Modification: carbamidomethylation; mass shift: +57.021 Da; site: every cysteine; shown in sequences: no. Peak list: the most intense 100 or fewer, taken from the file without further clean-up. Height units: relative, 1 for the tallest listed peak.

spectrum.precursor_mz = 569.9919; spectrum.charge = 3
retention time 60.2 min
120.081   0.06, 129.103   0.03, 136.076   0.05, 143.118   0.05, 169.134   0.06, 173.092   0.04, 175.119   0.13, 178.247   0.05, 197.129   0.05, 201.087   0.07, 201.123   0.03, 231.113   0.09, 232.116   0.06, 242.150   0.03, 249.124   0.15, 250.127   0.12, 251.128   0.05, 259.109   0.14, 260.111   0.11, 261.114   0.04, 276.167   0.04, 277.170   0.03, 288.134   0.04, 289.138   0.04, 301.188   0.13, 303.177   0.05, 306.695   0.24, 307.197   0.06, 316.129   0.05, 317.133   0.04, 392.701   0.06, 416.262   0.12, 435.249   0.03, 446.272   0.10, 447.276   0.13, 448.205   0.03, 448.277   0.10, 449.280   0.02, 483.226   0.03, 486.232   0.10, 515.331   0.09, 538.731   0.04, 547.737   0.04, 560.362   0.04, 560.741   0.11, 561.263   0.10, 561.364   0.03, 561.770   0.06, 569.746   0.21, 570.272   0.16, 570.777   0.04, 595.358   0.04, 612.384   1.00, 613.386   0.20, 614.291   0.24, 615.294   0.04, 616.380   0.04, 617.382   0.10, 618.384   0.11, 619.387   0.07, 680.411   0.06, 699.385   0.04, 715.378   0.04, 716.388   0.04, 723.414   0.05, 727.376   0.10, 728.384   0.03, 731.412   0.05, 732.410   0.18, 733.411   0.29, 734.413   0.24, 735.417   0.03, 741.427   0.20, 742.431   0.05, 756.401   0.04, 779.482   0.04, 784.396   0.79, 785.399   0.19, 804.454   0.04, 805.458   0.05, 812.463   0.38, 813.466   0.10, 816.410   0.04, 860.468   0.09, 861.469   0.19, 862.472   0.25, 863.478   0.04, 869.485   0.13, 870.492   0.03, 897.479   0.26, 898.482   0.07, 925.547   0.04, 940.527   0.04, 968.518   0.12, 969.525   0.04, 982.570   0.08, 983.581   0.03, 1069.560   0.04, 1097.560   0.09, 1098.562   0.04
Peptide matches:
* KQPGVVAVLTADDIPGK - likely, 65%
* AGNTLVAENIIPVIAGR - unlikely, 5%
* another sequence or form - unlikely, 30%
Assigned peaks, taking the likeliest candidate: {"120.081": "b2-H2O(2+)", "129.103": "y1-H2O", "301.188": "y3", "680.411": "b7", "779.482": "b8", "816.410": "y8"}
Further peaks fit a co-eluting peptide: DRVDQLGIAEPVIQR, 3+, precursor 570.32. Ions: y1 175.119, y2 303.177, y3 416.262, b4 486.232, y4 515.331, y5 612.384, b5 614.291, b6 727.376, y6 741.427, b7 784.396, y7 812.463, b8 897.479, y8 925.547, b9 968.518, y9 982.570, b10 1097.560

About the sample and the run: Source species: Moorella thermoacetica ATCC 39073. Experimental condition: strain: ATCC 39073. Digest: trypsin. Instrument and fragmentation method: Orbitrap Fusion Lumos, HCD.